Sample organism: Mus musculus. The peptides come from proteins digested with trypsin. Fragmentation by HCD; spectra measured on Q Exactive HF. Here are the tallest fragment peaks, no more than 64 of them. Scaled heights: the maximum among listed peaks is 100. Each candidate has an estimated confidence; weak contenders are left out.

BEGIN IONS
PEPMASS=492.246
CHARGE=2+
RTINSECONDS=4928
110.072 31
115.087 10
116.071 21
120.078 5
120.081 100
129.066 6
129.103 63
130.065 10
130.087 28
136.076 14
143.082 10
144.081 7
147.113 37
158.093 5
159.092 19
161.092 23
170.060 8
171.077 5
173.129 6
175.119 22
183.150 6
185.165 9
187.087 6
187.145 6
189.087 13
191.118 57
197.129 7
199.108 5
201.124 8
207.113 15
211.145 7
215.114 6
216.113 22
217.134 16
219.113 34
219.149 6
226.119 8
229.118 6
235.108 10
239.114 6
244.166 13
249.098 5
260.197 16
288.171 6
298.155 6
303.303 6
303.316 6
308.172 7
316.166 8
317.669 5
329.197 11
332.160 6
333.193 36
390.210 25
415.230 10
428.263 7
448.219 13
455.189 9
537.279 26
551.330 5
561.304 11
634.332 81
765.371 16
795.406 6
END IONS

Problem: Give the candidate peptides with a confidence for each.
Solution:
1. TSSFIDWK (very high)

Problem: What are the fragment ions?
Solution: 120.081 = imm. F, 129.103 = y(1)-H2O, 147.113 = y(1), 333.193 = y(2), 130.087 = y(1)-NH3, 161.092 = a(2), 159.092 = imm. W, 189.087 = b(2), 448.219 = y(3), 561.304 = y(4), 316.166 = y(2)-NH3, 795.406 = y(6), 171.077 = b(2)-H2O

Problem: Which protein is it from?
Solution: AP-1 complex subunit sigma-3 (Ap1s3, Q7TN05), residues 46 to 53.

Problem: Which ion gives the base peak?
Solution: m/z 120.081 is due to imm. F, that is, the immonium ion of phenylalanine.

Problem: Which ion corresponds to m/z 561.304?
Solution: m/z 561.304: y(4), the last 4 residues (IDWK), charge 1+.

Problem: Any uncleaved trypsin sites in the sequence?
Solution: Missed cleavages: none.